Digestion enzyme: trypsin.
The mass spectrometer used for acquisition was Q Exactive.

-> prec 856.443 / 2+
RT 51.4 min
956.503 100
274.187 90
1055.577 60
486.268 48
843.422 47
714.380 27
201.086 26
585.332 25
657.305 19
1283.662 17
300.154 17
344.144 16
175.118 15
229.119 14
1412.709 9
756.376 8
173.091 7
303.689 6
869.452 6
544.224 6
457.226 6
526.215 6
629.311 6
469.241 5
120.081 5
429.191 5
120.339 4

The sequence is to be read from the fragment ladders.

The 2+ precursor ion, m/z 856.443, has neutral mass 1710.871 Da.

Stepping through the y ions from the C-terminus, beginning from water plus a proton (19.018):
y1 175.118: +156.100 = R
y2 274.187: +99.069 = V
y4 486.268: +212.081 = a gap, perhaps D + P
y5 585.332: +99.064 = V
y6 714.380: +129.048 = E
y7 843.422: +129.042 = E
y8 956.503: +113.081 = L/I
y9 1055.577: +99.074 = V
Last y -> MH+ (whole peptide): 656.30 = an open gap

b ions read from the N-terminal end; the starting point is a proton (1.007):
b2 201.086: +200.079 = a gap, perhaps A + E
b3 300.154: +99.068 = V
b4 429.191: +129.037 = E
b5 544.224: +115.033 = D
b6 657.305: +113.081 = L/I
b7 756.376: +99.071 = V
b8 869.452: +113.076 = L/I

These steps get as far as [200.079 Da]VEDLVLEEV[212.081 Da]VR, leaving the gaps open. L = Leu or Ile.

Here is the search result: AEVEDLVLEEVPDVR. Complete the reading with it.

200.079 Da is AE, whose residues add up to 200.080.
212.081 Da is PD, whose residues add up to 212.080.
Total: 1710.868 Da calculated, 1710.871 Da from the precursor.

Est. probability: 99%
Fragment assignments:
- a2, 173.091
- y1, 175.118
- b2, 201.086
- EV internal, 229.119
- y2, 274.187
- b3, 300.154
- VED internal, 344.144
- b4, 429.191
- VEDL internal, 457.226
- y4-NH3, 469.241
- y4, 486.268
- b5-H2O, 526.215
- b5, 544.224
- y5, 585.332
- a6, 629.311
- b6, 657.305
- y6, 714.380
- b7, 756.376
- y7, 843.422
- b8, 869.452
- y8, 956.503
- y9, 1055.577
- y11, 1283.662
- y12, 1412.709